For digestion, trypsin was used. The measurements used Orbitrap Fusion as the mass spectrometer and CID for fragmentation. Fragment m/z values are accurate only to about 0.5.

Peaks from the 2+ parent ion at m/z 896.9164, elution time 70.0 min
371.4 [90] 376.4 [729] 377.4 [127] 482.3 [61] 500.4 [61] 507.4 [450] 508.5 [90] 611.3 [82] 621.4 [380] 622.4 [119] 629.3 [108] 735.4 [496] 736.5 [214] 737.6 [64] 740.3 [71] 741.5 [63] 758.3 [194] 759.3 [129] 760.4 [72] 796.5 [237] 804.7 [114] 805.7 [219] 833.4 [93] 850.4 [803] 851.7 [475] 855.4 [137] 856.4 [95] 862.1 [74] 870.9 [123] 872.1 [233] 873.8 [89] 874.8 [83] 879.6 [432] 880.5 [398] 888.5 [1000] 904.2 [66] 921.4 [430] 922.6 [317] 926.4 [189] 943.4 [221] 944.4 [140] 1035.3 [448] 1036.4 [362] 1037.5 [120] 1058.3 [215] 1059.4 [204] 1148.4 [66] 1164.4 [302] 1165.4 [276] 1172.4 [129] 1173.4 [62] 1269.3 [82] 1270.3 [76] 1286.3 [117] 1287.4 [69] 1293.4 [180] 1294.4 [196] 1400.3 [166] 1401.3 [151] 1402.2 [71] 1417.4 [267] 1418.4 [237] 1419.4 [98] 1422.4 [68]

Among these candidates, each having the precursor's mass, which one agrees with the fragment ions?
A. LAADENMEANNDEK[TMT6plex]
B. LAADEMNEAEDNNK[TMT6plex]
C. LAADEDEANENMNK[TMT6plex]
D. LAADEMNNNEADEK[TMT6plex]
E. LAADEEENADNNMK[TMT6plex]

Option E, LAADEEENADNNMK[TMT6plex].

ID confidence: confident, 99%
Annotation: 376.4 y1; 507.4 y2; 621.4 y3; 735.4 y4; 850.4 y5; 921.4 y6; 1035.3 y7; 1164.4 y8; 1293.4 y9; 1422.4 y10; 804.7 y12^2+; 500.4 b5; 629.3 b6; 758.3 b7; 872.1 b8; 943.4 b9; 1058.3 b10; 1172.4 b11; 1286.3 b12; 1417.4 b13; 833.4 y5-17; 904.2 y6-17; 482.3 b5-18; 611.3 b6-18; 740.3 b7-18; 855.4 b8-17; 926.4 b9-17; 1269.3 b12-17; 1400.3 b13-17; 377.4 y1 13C; 508.5 y2 13C; 622.4 y3 13C; 736.5 y4 13C; 856.4 b8-17 13C; 944.4 b9 13C; 1036.4 y7 13C; 1165.4 y8 13C; 1173.4 b11 13C; 1270.3 b12-17 13C; 1287.4 b12 13C; 1401.3 b13-17 13C; 1418.4 b13 13C